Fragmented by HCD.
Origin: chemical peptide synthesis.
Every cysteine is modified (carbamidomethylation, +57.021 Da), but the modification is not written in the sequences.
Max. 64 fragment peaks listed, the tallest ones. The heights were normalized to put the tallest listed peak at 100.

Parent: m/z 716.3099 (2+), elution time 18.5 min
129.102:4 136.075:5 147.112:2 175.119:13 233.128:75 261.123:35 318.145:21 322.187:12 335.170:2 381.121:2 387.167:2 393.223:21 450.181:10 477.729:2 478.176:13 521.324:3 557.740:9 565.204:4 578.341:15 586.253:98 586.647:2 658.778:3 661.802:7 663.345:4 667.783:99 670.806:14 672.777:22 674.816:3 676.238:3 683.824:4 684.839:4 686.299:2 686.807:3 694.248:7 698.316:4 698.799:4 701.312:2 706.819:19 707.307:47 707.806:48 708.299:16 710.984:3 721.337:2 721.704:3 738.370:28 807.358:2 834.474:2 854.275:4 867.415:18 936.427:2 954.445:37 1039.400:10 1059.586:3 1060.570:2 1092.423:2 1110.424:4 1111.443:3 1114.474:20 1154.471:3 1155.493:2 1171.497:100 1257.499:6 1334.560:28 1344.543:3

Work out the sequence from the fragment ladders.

From precursor m/z 716.3099 and charge 2+, the neutral mass comes to 1430.605 Da.

y ions in order from the C-terminus, measured from water plus a proton (19.018):
y1 175.119: +156.101 = R
y2 322.187: +147.068 = F
y3 393.223: +71.036 = A
y4 521.324: +128.101 = K
y5 578.341: +57.017 = G
y6 738.370: +160.029 = C(+57.02)
y7 867.415: +129.045 = E
y8 954.445: +87.030 = S
y9 1114.474: +160.029 = C(+57.02)
y10 1171.497: +57.023 = G
y11 1334.560: +163.063 = Y
The gap from the last y ion to the whole peptide (MH+) is 97.05, which corresponds to P

Start at 1.007 (a proton) and follow the b series from the N-terminus:
b2 261.123: +260.116 = perhaps L/I + M(+15.99), or P + Y (order unknown)
b3 318.145: +57.022 = G
b4 478.176: +160.031 = C(+57.02)
b5 565.204: +87.028 = S
b6 694.248: +129.044 = E
b7 854.275: +160.027 = C(+57.02)
b9 1039.400: +185.125 = perhaps G + K (order unknown)
b10 1110.424: +71.024 = A
b11 1257.499: +147.075 = F
Step from the last b ion to MH+ less water: 156.10 = R

The matched peptide reads PYGCSECGKAFR and has a calculated mass of 1430.607 Da.

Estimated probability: 0.99
Assignments:
y10: 1171.497
y11++: 667.783
y10++: 586.253
a2: 233.128
parent-H2O++ M+1: 707.806
parent-H2O++: 707.307
y8: 954.445
b2: 261.123
y6: 738.370
y11: 1334.560
b3: 318.145
y3: 393.223
y9: 1114.474
y7: 867.415
y5: 578.341
y1: 175.119
b4: 478.176
y2: 322.187
a4: 450.181
b9: 1039.400
y9++: 557.740
b6: 694.248
b11: 1257.499
Imm-Y: 136.075
b10: 1110.424
b5: 565.204
b7: 854.275
y10-NH3: 1154.471
y4: 521.324
b6-H2O: 676.238
y11-H2O++: 658.778
b10-H2O: 1092.423
y6-NH3: 721.337
y8++: 477.729
int. YGC: 381.121
y8-H2O: 936.427